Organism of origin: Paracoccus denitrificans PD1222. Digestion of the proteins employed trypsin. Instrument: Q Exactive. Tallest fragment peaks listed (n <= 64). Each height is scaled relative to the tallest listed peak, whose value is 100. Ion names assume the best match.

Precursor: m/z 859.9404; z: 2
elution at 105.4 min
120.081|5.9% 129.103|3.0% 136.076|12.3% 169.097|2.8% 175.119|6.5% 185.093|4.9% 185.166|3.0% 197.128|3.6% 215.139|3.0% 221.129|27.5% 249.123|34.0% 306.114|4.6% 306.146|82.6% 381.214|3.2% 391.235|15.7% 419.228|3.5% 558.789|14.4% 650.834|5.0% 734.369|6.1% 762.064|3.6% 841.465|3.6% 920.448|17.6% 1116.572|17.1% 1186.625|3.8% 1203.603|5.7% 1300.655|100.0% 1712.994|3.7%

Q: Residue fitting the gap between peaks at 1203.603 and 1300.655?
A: Gap: 97.052 | Match: proline (P) | Residue mass: 97.053

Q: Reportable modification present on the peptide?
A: No modification to report.

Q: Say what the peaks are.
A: 175.12 y1, 734.37 y6, 920.45 y7, 1116.57 y9, 558.79 y9^2+, 1203.60 y10, 1300.66 y11, 650.83 y11^2+, 249.12 b2, 306.15 b3, 419.23 b4, 221.13 a2, 391.24 a4, 185.09 internal PS, 197.13 internal PV, 381.21 internal PSPV, 120.08 F immonium

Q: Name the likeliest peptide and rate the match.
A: TFGLPSPVWTEELSR
Reliability: very high

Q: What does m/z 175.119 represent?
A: The peak at m/z 175.119 is assigned to y1, which represents the last residue (R), charge 1+.

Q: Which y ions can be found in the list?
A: y1, y6, y7, y9, y10 and y11.

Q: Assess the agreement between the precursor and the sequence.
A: The calculated m/z is 859.9410, so the error is -0.7 ppm.